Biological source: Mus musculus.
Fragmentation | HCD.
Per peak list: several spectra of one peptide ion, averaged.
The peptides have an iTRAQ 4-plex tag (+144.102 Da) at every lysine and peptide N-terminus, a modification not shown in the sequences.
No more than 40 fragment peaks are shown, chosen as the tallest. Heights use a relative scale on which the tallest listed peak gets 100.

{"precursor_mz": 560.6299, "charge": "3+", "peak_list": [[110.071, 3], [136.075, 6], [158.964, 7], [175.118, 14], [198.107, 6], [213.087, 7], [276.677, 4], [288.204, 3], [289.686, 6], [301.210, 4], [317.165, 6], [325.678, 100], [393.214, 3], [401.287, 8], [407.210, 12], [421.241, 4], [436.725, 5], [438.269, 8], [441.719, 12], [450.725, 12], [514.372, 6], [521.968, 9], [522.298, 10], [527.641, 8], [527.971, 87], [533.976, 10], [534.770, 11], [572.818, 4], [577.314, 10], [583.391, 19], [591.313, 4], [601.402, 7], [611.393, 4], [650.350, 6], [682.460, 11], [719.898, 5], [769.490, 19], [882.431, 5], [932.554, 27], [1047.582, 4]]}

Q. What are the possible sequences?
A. RHPDYSVS[+79.9663]LLLR - 90% or RHPDYS[+79.9663]VSLLLR - 10%

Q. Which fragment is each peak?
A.
110.071,H immonium
136.075,Y immonium
175.118,y1
213.087,int(PD)
288.204,y2
301.210,b1
317.165,b4-NH3^2
325.678,b4^2
401.287,y3
407.210,b5^2
421.241,b2-NH3
438.269,b2
441.719,b6-H2O^2
450.725,b6^2
514.372,y4
527.971,parent-H3PO4^3
534.770,b8-H3PO4^2
572.818,y10-H3PO4^2
583.391,y5-H3PO4
591.313,b9-H3PO4^2
650.350,b4
682.460,y6-H3PO4
769.490,y7-H3PO4
882.431,b6-H2O
932.554,y8-H3PO4
1047.582,y9-H3PO4